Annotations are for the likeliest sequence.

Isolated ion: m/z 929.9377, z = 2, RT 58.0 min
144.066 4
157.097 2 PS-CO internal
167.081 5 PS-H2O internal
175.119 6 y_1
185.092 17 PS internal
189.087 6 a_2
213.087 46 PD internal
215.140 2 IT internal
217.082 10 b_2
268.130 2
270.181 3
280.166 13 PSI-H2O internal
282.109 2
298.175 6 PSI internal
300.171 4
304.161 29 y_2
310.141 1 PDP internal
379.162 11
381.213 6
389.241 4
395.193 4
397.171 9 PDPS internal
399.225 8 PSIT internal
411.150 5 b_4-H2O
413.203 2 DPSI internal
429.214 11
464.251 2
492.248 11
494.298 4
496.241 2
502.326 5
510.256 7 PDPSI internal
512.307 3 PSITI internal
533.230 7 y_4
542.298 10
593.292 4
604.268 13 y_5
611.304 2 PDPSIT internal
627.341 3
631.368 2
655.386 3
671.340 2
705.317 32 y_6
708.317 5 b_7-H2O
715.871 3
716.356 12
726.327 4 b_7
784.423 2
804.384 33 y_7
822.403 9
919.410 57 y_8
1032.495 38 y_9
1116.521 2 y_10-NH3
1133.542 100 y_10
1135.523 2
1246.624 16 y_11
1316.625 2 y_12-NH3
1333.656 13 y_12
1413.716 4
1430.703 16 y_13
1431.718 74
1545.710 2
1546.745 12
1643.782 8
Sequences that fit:
  DTPDPSITIDVTANDER, 0.99
PTMs: none; Molecular formula: C76H123N21O33; Calculated mass: 1857.8592 Da; Share of listed intensity explained: 70%; Bond coverage: 13 of 16; Protein: Adhesin domain-containing protein (SMACR_02321, A0A8S8ZZW6); Protein positions: 422-438; Neutral mass: 1857.861 Da

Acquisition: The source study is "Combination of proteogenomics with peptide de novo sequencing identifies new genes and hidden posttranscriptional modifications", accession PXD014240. Source species: Sordaria macrospora. Experimental condition: strain: R19027 (wild type); genotype: wild type; genome: PRJNA391581; material: mycelium; time: 7 days; medium: BMM liquid medium; method: trypsin digestion, pH 8. Enzyme used for proteolysis: trypsin.